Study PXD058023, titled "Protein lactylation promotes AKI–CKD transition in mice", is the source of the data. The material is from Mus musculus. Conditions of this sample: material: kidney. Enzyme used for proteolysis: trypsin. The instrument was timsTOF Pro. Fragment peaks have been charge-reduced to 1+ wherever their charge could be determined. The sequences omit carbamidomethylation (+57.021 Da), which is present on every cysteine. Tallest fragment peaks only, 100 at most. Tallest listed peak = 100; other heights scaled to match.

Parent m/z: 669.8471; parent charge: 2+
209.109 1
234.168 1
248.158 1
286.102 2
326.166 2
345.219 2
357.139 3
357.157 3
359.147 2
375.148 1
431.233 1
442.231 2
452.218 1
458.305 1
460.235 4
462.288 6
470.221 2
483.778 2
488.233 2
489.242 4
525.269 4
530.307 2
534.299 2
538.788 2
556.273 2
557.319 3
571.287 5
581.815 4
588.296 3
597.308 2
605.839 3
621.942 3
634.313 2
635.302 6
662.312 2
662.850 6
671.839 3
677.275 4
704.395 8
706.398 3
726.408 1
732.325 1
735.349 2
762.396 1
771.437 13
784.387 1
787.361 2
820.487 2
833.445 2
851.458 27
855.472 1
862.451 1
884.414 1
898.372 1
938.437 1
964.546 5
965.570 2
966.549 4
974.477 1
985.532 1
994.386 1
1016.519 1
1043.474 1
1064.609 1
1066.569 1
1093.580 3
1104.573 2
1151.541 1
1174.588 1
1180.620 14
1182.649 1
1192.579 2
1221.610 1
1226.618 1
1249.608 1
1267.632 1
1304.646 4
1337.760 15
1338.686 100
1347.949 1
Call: ASSELFNQK[hydroxyisobutyryl]TK (high, 90%)
Modified residues: hydroxyisobutyrylation on K9
Elemental formula: C58H95N15O21
Theoretical neutral mass: 1337.6827 Da
Precursor error: -2.3 ppm
Cleavages seen: 9 of 10
Precursor neutral mass: 1337.680 Da
Residues whose order the peaks leave open: N7-Q8
Fragment matches: 248.158 = y2, 357.139 = b4-18, 375.148 = b4, 460.235 = a5, 462.288 = y3, 470.221 = b5-18, 488.233 = b5, 538.788 = y8-17^2, 581.815 = y9-18^2, 635.302 = b6, 704.395 = y5, 732.325 = b7-17, 833.445 = y6-18, 851.458 = y6, 964.546 = y7, 1093.580 = y8, 1174.588 = b10-18, 1180.620 = y9, 1192.579 = b10, 1267.632 = y10, 1338.686 = parent